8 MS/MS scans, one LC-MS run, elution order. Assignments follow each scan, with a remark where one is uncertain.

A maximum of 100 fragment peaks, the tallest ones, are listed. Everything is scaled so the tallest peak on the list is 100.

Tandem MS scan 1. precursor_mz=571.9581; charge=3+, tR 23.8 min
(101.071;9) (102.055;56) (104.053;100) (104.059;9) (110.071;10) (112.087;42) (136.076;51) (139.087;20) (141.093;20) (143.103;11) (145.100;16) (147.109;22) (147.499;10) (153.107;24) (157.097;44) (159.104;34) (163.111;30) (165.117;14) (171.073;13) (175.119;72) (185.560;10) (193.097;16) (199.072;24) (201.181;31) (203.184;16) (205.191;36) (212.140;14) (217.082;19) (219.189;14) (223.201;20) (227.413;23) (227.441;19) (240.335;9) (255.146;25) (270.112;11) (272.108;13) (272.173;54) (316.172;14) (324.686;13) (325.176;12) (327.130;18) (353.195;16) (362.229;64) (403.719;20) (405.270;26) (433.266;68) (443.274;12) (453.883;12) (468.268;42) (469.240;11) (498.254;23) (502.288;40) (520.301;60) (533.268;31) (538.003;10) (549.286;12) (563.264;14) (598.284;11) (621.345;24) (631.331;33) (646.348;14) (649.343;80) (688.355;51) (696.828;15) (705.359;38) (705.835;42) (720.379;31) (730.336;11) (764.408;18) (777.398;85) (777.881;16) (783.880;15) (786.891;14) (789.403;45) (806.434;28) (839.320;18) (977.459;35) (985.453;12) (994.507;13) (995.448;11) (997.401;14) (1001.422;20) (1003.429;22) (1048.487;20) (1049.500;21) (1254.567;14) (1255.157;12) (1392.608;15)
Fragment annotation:
  175.119 y1
  272.173 y2
  324.686 y5 2+
  353.195 y6 2+
  806.434 y7
  403.719 y7 2+
  469.240 y8 2+
  994.507 y9
  533.268 y10 2+
  362.229 b1
  433.266 b2
  520.301 b3
  649.343 b4
  720.379 b5
  777.398 b6
  255.146 y2-NH3
  468.268 y4-NH3
  316.172 y5-NH3 2+
  688.355 y6-NH3
  789.403 y7-NH3
  977.459 y9-NH3
  502.288 b3-H2O
  631.331 b4-H2O
  1048.487 b9-H2O
  1049.500 b9-NH3
  405.270 a2
  199.072 int. SQ[+0.9840]-H2O
  217.082 int. SQ[+0.9840]
  104.053 immonium M
  112.087 immonium R-NH3
  136.076 immonium Y
Suggested sequence: [+304.2054]-GASQ[+0.9840]AGMTGYGRPR [very high, 99%]
Mods: an iTRAQ 8-plex tag on the N-terminus and deamidation on Q4 | Cleavages seen: 11 of 13

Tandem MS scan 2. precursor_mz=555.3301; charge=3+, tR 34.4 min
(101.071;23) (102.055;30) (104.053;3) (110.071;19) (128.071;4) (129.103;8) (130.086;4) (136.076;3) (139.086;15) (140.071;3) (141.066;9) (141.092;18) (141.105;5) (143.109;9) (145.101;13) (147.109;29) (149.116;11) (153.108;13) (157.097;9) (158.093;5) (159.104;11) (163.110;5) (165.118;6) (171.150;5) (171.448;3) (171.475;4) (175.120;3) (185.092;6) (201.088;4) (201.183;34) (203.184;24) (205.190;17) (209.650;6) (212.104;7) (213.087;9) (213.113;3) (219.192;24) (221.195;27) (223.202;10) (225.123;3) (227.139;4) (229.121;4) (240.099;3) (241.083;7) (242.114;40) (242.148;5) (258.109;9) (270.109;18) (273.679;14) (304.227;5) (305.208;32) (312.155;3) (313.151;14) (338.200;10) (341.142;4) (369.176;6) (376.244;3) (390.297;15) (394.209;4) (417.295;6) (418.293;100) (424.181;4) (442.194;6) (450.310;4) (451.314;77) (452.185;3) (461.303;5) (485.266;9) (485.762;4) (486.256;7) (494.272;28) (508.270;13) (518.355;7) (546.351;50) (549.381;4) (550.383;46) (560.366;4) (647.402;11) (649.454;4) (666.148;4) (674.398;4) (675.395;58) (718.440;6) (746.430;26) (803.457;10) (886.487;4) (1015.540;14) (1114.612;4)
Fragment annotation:
  451.314 y1
  550.383 y2
  649.454 y3
  418.293 b1
  546.351 b2
  675.395 b3
  746.430 b4
  803.457 b5
  886.487 b6
  1015.540 b7
  1114.612 b8
  390.297 a1
  518.355 a2
  647.402 a3
  718.440 a4
  212.104 int. AGT[-18.0106]
  258.109 int. EAG
  270.109 int. GT[-18.0106]E
  312.155 int. T[-18.0106]EV
  341.142 int. EAGT[-18.0106]
  369.176 int. GT[-18.0106]EV
  101.071 immonium Q
  102.055 immonium E
Suggested sequence: [+304.2054]-IQEAGT[-18.0106]EVVK[+304.2054] [moderate, 75%]; alternatively [+304.2054]-IQEAGTE[-18.0106]VVK[+304.2054] [very low, 15%]
Too few site-determining ions to place the modification firmly.
Source protein: Malate dehydrogenase (MDH2, A0A8C2S6Z1)

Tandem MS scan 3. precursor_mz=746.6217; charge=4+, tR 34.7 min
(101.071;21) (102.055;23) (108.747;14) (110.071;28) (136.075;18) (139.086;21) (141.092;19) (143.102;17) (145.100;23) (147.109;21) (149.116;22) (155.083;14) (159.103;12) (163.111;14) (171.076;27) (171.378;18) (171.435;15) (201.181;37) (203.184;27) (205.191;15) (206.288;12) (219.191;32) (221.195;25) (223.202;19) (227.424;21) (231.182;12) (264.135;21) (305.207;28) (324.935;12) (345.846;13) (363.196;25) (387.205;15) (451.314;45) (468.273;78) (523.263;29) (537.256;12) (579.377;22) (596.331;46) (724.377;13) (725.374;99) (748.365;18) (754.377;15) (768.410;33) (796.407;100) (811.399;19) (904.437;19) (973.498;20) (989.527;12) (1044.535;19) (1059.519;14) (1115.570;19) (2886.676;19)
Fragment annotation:
  451.314 y1
  579.377 y3
  973.498 y6
  1044.535 y7
  1115.570 y8
  754.377 y12 2+
  811.399 y13 2+
  904.437 y15 2+
  468.273 b1
  596.331 b2
  725.374 b3
  796.407 b4
  1059.519 b7-H2O
  768.410 a4
  101.071 immonium Q
  102.055 immonium E
  110.071 immonium H
  136.075 immonium Y
  305.207 intact tag
Suggested sequence: [+304.2054]-YQEAPPSVAN[+0.9840]NTGPHAASC[+57.0215]FGAK[+304.2054] [moderate, 75%]; alternatively [+304.2054]-YQEAPPSVANN[+0.9840]TGPHAASC[+57.0215]FGAK[+304.2054] [very low, 10%]

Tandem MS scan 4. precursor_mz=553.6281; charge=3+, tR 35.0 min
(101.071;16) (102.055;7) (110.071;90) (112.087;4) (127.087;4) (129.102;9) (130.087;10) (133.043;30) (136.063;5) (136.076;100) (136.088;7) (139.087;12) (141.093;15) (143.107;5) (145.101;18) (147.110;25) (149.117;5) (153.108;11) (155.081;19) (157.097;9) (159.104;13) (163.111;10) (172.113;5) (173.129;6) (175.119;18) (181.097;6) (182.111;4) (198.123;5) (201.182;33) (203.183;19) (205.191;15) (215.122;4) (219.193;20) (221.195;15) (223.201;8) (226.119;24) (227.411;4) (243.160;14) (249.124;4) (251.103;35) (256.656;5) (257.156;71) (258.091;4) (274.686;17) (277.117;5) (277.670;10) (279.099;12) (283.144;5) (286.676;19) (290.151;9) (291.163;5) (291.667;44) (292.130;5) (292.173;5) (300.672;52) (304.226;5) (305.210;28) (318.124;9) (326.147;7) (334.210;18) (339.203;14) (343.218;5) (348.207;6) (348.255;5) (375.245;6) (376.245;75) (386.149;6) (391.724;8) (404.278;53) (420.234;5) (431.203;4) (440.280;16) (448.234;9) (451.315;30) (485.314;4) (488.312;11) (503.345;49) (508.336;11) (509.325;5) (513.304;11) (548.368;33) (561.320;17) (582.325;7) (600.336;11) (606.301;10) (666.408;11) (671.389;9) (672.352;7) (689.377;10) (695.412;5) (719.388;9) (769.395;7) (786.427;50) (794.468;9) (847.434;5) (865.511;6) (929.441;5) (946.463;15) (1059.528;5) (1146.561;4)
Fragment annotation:
  175.119 y1
  448.234 y3
  561.320 y4
  689.377 y5
  786.427 y6
  946.463 y7
  1059.528 y8
  1146.561 y9
  376.245 b1
  513.304 b2
  257.156 b2 2+
  600.336 b3
  300.672 b3 2+
  318.124 y2-NH3
  431.203 y3-NH3
  672.352 y5-NH3
  769.395 y6-NH3
  929.441 y7-NH3
  582.325 b3-H2O
  291.667 b3-H2O 2+
  695.412 b4-H2O
  348.207 b4-H2O 2+
  348.255 a1
  485.314 a2
  339.203 int. PQL
  386.149 int. C[+57.0215]PQ
  101.071 immonium Q
  110.071 immonium H
  112.087 immonium R-NH3
  133.043 immonium C(cam)
  305.210 intact tag
Suggested sequence: [+304.2054]-AHSLC[+57.0215]PQLLC[+57.0215]R [very high, 99%]
Mods: an iTRAQ 8-plex tag on the N-terminus, carbamidomethylation on C5 and carbamidomethylation on C10 | Cleavages seen: 9 of 10 | Source protein: Apolipoprotein C-IV (APOC4, A0A8C2RN15)

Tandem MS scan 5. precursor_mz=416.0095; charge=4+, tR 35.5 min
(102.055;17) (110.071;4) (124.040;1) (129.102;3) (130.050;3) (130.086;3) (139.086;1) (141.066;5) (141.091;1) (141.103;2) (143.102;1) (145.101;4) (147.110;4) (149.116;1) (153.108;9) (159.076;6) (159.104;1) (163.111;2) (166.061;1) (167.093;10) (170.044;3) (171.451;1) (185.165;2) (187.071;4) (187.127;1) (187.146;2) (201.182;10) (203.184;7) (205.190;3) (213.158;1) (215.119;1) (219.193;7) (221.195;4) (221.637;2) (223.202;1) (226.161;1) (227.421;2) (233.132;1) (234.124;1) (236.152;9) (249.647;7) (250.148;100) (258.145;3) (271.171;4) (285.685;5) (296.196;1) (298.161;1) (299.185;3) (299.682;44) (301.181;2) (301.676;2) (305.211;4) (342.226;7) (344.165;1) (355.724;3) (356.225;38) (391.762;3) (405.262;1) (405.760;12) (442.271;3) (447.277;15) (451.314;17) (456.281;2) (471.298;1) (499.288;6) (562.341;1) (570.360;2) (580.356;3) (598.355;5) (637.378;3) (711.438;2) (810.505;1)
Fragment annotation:
  451.314 y1
  226.161 y1 2+
  580.356 y2
  637.378 y3
  499.288 b1
  250.148 b1 2+
  598.355 b2
  299.682 b2 2+
  711.438 b3
  356.225 b3 2+
  810.505 b4
  405.760 b4 2+
  456.281 b5 2+
  562.341 y2-H2O
  447.277 b5-H2O 2+
  471.298 a1
  570.360 a2
  159.076 int. GE-CO
  185.165 int. VL-CO
  187.071 int. GE
  213.158 int. VL
  102.055 immonium E
  110.071 immonium H
  305.211 intact tag
Suggested sequence: [+304.2054]-H[+57.0215]VLVTLGEK[+304.2054] [moderate, 75%]

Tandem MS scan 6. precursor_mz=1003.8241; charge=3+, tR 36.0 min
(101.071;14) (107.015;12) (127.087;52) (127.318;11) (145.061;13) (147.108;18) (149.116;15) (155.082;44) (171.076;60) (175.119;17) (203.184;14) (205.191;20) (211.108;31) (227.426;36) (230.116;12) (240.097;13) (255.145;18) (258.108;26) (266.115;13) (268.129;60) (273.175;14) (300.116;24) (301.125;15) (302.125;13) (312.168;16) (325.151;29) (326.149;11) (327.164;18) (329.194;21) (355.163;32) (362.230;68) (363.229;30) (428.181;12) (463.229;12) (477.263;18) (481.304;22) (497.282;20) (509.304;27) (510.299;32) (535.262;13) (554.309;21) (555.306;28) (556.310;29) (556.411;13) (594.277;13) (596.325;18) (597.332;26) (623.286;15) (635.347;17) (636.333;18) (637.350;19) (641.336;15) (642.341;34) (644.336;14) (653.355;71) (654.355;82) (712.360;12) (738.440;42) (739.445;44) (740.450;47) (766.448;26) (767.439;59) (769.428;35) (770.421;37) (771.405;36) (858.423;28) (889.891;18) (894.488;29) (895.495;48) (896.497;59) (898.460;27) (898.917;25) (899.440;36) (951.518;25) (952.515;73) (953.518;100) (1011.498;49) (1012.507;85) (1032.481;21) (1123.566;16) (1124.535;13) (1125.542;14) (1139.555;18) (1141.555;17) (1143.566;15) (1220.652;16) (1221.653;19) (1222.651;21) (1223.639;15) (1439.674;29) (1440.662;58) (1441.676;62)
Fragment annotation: no ion series assigned
Suggested sequence: unidentified

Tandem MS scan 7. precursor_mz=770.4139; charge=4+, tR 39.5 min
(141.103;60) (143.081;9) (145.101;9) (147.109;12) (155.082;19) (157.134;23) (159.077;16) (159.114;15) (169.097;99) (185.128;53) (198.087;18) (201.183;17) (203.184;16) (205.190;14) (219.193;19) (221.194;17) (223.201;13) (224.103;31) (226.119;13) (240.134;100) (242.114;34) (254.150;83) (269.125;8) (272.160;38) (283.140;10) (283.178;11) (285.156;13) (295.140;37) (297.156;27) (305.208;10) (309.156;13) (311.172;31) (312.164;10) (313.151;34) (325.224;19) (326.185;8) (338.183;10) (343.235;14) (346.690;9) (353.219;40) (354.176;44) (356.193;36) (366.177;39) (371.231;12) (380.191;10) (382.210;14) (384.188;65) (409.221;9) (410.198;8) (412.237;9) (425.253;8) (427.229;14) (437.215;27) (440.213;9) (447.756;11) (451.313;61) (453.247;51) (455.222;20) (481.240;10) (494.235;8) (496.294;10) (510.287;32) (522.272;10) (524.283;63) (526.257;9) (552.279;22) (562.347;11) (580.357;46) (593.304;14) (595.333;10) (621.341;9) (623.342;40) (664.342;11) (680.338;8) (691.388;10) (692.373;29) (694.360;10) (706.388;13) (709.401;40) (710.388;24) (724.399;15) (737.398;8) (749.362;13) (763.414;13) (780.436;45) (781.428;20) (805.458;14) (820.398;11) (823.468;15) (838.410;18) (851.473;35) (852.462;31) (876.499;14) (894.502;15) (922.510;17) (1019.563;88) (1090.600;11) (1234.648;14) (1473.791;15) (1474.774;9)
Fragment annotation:
  451.313 y1
  580.357 y2
  709.401 y3
  780.436 y4
  851.473 y5
  922.510 y6
  1019.563 y7
  510.287 y7 2+
  1090.600 y8
  1234.648 y10
  1473.791 y13
  737.398 y13 2+
  185.128 b2
  272.160 b3
  371.231 b4
  724.399 b9
  823.468 b10
  894.502 b11
  562.347 y2-H2O
  691.388 y3-H2O
  692.373 y3-NH3
  346.690 y3-NH3 2+
  763.414 y4-NH3
  382.210 y4-NH3 2+
  453.247 y6-NH3 2+
  1474.774 y32-NH3 2+
  254.150 b3-H2O
  353.219 b4-H2O
  706.388 b9-H2O
  805.458 b10-H2O
  876.499 b11-H2O
  157.134 a2
  343.235 a4
  224.103 int. PGS-H2O
  226.119 int. PAG
  240.134 int. AAP
  242.114 int. PGS
  283.140 int. PAGG
  285.156 int. GGAV
  297.156 int. AAPG
  311.172 int. AAPA
  313.151 int. APGS
  354.176 int. PAGGA
  384.188 int. PGSAA
  440.213 int. PAAAE
  455.222 int. PAAGSA
  481.240 int. PGSAAP
Suggested sequence: LASVPAGGAVAVSAAPGSAAPAAGSAPAAAEEK[+304.2054] [very high, 99%]
Mods: an iTRAQ 8-plex tag on K33 | Cleavages seen: 16 of 32

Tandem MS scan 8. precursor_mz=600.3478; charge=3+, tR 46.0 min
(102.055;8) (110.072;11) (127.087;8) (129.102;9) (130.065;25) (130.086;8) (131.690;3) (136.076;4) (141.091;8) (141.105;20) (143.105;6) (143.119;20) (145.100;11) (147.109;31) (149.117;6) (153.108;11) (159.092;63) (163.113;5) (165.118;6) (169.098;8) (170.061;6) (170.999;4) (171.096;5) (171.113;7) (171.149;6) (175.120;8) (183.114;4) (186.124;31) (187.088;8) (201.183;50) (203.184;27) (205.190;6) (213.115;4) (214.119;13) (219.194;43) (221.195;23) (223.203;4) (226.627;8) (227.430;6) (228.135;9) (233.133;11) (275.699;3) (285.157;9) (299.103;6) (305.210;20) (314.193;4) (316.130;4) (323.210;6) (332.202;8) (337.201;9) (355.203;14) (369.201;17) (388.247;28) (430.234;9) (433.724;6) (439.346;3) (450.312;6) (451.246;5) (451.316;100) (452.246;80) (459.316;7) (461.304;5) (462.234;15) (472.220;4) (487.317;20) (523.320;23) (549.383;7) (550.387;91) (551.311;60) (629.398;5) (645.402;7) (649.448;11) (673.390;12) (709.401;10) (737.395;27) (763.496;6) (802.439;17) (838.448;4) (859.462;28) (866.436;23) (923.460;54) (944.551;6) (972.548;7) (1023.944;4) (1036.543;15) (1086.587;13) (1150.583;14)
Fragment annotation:
  451.316 y1
  550.387 y2
  275.699 y2 2+
  649.448 y3
  763.496 y4
  452.246 b1
  551.311 b2
  737.395 b3
  866.436 b4
  923.460 b5
  1036.543 b6
  1150.583 b7
  487.317 b2-CH4SO
  802.439 b4-CH4SO
  859.462 b5-CH4SO
  972.548 b6-CH4SO
  1086.587 b7-CH4SO
  523.320 a2
  709.401 a3
  171.113 int. GL
  186.124 int. NV-CO
  214.119 int. NV
  228.135 int. LN
  285.157 int. GLN
  316.130 int. WE
  472.220 int. VWEG
  102.055 immonium E
  159.092 immonium W
  305.210 intact tag
Suggested sequence: [+304.2054]-M[+15.9949]VWEGLNVVK[+304.2054] [very high, 99%]
Mods: an iTRAQ 8-plex tag on the N-terminus, oxidation on M1 and an iTRAQ 8-plex tag on K10 | Cleavages seen: 9 of 9

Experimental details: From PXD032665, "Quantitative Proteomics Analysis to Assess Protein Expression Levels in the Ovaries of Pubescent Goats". The sample material stems from Capra hircus. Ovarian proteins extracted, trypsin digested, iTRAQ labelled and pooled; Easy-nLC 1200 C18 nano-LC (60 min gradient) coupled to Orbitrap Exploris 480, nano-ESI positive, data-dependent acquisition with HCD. Experimental condition: strain: Anhui white goat; material: ovary; itraq mix: prepubertal and pubertal ovaries. Protease for the digest: trypsin.